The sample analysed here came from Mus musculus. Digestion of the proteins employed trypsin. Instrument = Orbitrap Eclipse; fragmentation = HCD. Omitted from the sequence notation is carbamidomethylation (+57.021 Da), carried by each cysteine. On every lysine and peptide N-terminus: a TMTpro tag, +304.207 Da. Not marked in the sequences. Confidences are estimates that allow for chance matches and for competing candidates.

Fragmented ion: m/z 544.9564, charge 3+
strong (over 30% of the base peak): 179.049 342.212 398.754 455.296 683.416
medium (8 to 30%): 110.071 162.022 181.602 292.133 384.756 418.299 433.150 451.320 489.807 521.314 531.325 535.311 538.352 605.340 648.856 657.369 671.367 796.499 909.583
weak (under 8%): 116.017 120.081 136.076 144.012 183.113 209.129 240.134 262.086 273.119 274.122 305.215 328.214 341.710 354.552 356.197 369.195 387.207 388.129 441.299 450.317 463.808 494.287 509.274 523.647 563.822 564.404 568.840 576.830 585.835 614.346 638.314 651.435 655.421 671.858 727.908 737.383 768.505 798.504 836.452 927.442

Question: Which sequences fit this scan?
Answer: IQHILCTGNLC [99%]

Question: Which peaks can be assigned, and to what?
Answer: 110.071 [Imm-H], 179.049 [y1], 262.086 [int. CT], 273.119 [int. TGN], 274.122 [y2-H2O], 292.133 [y2], 305.215 [tag ion], 342.212 [b3++], 387.207 [int. ILC], 398.754 [b4++], 418.299 [b1], 433.150 [int. CTGN], 455.296 [b5++], 535.311 [b6++], 576.830 [b7-H2O++], 585.835 [b7++], 605.340 [b8-H2O++], 614.346 [b8++], 655.421 [a3], 671.367 [b9++], 683.416 [b3], 727.908 [b10++], 768.505 [a4], 796.499 [b4], 909.583 [b5]

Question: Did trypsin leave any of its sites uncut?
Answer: None were missed.

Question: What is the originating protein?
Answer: Vacuolar protein sorting-associated protein 29 (Vps29, Q9QZ88), residues 31 to 41.

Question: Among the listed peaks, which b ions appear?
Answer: b1, b3, b4, b5, b6, b7, b8, b9 and b10.